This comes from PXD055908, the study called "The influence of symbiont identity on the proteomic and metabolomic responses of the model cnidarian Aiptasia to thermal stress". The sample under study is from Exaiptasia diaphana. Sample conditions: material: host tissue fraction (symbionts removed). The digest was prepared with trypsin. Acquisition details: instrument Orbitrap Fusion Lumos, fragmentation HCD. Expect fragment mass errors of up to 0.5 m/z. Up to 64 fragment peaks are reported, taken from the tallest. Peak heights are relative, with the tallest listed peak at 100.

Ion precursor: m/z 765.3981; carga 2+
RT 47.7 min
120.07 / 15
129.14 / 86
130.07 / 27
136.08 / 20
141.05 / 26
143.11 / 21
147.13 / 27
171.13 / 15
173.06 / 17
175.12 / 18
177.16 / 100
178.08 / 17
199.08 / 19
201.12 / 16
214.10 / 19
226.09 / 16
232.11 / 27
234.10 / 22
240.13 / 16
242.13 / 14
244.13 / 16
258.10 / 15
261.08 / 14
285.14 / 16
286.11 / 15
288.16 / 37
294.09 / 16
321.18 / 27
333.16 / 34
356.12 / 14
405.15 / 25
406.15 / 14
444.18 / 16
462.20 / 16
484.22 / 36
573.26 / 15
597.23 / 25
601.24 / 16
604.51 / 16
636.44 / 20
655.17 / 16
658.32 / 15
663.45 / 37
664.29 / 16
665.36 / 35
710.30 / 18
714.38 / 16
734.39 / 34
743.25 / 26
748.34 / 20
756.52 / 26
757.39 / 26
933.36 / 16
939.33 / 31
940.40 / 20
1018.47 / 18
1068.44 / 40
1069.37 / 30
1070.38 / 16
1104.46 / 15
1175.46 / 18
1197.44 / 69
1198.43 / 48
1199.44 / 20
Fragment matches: 147.13 y1+ +K | 234.10 y2+ +S | 321.18 y3+ +S | 484.22 y4+ +Y | 597.23 y5+ +L | 710.30 y6+ +L | 939.33 y8+ +TQ | 1068.44 y9+ +E | 1197.44 y10+ +E | 663.45 y11++ +K | 333.16 b2+ +[+57.0215]-FK | 462.20 b3+ +E | 933.36 b7+ | 129.14 y1-H2O+ | 444.18 b3-H2O+ | 573.26 b4-H2O+ | 177.16 a1+ | 756.52 precursor-H2O++ | 120.07 immonium F | 136.08 immonium Y | 940.40 y8+ M+1 | 1069.37 y9+ M+1 | 1198.43 y10+ M+1
Proposed peptides:
1) [+57.0215]-FKEETQLLYSSK (leaning, 80%)
2) other (doubtful, 20%)